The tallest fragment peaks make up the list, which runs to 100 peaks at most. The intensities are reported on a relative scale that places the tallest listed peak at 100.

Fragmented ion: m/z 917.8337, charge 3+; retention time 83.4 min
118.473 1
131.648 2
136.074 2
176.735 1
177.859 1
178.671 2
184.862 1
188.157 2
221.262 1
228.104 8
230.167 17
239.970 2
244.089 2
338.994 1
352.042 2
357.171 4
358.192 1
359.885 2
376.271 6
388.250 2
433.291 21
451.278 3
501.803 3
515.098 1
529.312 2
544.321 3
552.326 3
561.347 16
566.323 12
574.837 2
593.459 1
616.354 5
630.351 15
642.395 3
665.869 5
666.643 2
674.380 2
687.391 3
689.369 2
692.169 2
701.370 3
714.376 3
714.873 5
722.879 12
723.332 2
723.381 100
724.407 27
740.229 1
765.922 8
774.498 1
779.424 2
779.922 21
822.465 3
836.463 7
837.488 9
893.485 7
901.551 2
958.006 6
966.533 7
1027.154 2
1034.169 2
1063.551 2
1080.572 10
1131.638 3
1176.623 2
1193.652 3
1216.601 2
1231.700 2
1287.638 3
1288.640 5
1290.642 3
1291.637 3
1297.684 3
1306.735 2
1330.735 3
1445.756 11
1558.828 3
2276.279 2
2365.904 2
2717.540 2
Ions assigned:
mz,ion
376.271,y1 +K[+229.1629]
433.291,y2 +G
561.347,y3 +Q
724.407,y4 +Y
837.488,y5 +L
966.533,y6 +E
1080.572,y7 +N
1193.652,y8 +I
1306.735,y9 +L
779.424,y16+++
901.551,b3 +[+229.1629]-WK[+229.1629]Q
451.278,b3++
501.803,b4++ +T
1131.638,b5 +E
566.323,b5++
630.351,b6++ +Q
1330.735,b7 +A
665.869,b7++
1445.756,b8 +D
723.381,b8++
1558.828,b9 +L
779.922,b9++
836.463,b10++ +I
893.485,b11++ +N
958.006,b12++ +E
544.321,y3-NH3
1063.551,y7-NH3
1176.623,y8-NH3
714.376,b8-H2O++
714.873,b8-NH3++
388.250,a1
244.089,internal NE
357.171,internal INE
136.074,imm(Y)
230.167,whole tag
Proposed sequence: [+229.1629]-WK[+229.1629]QTEQADLINELYQGK[+229.1629]
Confidence in the match: 0.98
Modifications: a TMT 6/10/11-plex tag on the N-terminus, a TMT 6/10/11-plex tag on K2 and a TMT 6/10/11-plex tag on K17 | Bond coverage: 15 of 16 | Species: Mus musculus | Order not shown by the fragments: K2-Q3

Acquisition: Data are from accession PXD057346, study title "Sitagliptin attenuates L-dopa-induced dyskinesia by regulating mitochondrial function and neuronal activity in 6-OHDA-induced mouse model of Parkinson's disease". The biological material was derived from Mus musculus. The sample: run type: fraction series; material: striatum; mixed conditions: vehicle + L-dopa and sitagliptin + L-dopa; fraction: fraction 11. Proteolytic enzyme: trypsin. Instrument: Orbitrap Exploris 240, HCD.